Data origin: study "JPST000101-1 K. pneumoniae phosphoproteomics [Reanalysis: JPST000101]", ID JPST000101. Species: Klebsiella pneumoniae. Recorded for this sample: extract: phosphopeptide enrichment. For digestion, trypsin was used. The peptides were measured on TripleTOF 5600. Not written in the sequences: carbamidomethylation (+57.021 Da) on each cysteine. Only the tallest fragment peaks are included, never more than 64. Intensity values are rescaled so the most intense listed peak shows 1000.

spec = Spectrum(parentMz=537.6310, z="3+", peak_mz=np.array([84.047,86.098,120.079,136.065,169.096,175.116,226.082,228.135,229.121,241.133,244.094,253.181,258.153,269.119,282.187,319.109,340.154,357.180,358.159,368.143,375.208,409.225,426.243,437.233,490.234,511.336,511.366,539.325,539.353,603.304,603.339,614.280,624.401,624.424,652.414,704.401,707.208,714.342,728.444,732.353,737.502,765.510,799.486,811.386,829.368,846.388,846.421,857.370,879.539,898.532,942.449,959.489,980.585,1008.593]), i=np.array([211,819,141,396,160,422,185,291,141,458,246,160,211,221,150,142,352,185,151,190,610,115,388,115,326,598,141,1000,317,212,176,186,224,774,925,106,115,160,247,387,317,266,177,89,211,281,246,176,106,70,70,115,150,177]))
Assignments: imm. L/I 86.098 | internal-PA 169.096 | y1 175.116 | internal-NE-H2O 226.082 | internal-IN 228.135 | b2-NH3 241.133 | internal-NE 244.094 | b2 258.153 | y6-NH3++ 358.159 | b4-NH3 409.225 | b4 426.243 | y4 490.234 | a5 511.336 | b5 539.325 | y5 603.304 | b6 652.414 | y6-H2O 714.342 | y6 732.353 | a7 737.502 | b7 765.510 | y7-NH3 829.368 | y7 846.388 | b8 879.539 | y8-NH3 942.449 | y8 959.489 | a9 980.585 | b9 1008.593
Sequences that fit:
* TRPAIIINELDAER 0.90
PTMs: none | Elemental formula: C69H119N21O23 | Theoretical neutral mass: 1609.8788 Da | Measured neutral mass: 1609.871 Da | Residues the ladder does not order: T1-R2, P3-A4, D11-E13